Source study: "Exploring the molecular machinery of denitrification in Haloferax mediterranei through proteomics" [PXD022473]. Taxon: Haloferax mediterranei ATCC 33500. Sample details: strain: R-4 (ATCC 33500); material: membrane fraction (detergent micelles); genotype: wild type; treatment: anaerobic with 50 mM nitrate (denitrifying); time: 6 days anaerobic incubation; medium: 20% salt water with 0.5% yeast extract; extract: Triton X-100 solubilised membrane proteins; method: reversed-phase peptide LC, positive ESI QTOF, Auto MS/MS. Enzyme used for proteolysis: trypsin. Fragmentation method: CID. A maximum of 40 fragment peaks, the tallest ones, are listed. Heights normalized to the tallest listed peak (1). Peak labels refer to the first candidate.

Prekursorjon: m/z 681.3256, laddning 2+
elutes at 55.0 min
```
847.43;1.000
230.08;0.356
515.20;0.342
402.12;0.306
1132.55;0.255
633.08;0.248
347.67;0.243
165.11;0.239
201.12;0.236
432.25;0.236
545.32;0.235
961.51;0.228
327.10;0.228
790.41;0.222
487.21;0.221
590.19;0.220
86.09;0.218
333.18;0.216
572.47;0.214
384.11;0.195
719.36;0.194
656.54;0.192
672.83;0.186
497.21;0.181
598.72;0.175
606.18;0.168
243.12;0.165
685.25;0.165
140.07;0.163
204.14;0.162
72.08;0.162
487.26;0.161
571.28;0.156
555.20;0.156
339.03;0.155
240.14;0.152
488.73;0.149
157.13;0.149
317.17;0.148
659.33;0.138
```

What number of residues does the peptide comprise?
It contains 14 residues.

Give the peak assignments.
y9 847.43
b2 230.08
b5 515.20
b4 402.12
y12 1132.55
y4 432.25
y5 545.32
b3-H2O 327.10
y8 790.41
a5 487.21
imm. L/I 86.09
y3 333.18
b4-H2O 384.11
y7 719.36
imm. V 72.08
b6-NH3 555.20

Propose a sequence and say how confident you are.
NDDGLGACAIVEGK
Confidence: 0.99
Next best: none

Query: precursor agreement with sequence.
The error is +5.4 ppm, given a calculated m/z of 681.3219.